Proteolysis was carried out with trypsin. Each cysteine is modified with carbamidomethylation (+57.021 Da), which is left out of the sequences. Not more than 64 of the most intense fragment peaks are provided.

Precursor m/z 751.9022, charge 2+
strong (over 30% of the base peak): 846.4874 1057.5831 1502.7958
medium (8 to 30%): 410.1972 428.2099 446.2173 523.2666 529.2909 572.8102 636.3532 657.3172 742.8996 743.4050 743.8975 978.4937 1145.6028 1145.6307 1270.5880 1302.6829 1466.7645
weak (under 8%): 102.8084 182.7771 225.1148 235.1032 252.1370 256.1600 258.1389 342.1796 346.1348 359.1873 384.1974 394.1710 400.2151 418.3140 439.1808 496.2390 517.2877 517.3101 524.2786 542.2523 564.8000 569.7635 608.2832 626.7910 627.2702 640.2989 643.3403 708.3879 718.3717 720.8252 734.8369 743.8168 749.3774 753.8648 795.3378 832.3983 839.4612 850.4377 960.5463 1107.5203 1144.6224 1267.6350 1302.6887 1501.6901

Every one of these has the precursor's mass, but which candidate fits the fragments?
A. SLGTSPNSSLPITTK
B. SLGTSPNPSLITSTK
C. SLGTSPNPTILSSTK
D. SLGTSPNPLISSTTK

(D)
Looking at matched b and y ions, we get 11 for A, 11 for B, 11 for C and 13 for D.

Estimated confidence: confident
Fragment ions: 258.14 b3; 359.19 b4; 428.21 b5-18; 446.22 b5; 523.27 y5; 529.29 y10^2+; 572.81 y11^2+; 636.35 y6; 640.30 b7-17; 643.34 y13-17^2+; 657.32 b7; 708.39 y14^2+; 742.90 p-18^2+; 743.41 p-17^2+; 846.49 y8; 850.44 b9-17; 960.55 y9; 1057.58 y10; 1144.62 y11; 1145.63 y11 isotope; 1302.69 y13; 1502.80 p